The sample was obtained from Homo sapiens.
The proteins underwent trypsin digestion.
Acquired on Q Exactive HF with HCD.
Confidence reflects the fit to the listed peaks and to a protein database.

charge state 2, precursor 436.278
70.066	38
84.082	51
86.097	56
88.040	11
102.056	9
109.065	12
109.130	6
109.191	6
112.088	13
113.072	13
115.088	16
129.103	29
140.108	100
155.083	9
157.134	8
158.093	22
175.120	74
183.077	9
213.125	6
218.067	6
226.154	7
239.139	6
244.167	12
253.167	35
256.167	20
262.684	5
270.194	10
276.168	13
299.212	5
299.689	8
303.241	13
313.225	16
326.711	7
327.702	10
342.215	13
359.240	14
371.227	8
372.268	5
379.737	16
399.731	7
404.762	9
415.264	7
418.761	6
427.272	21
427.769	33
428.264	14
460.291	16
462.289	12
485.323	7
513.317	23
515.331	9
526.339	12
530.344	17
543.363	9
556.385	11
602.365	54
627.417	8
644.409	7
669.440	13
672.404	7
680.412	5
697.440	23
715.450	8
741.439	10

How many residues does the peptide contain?
Residues: 7.

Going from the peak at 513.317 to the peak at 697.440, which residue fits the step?
Difference 184.123, in line with lysine (K) with propionylation (residue mass 184.121).

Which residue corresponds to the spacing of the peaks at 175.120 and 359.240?
The match is lysine (K) with propionylation: gap 184.120, residue mass 184.121.

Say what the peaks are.
175.120: y1
359.240: y2
515.331: y4
602.365: y5
379.737: y6^2
270.194: b2
513.317: b5
697.440: b6
158.093: y1-NH3
342.215: y2-NH3
741.439: y6-NH3
371.227: y6-NH3^2
253.167: b2-NH3
680.412: b6-NH3
485.323: a5
669.440: a6
427.272: precursor-H2O^2
427.769: precursor-NH3^2
86.097: immonium L/I
112.088: immonium R-NH3

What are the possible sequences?
1. IRSGVK(prop)R - highly likely

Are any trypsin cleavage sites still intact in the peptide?
Yes; the enzyme missed 1, after R2.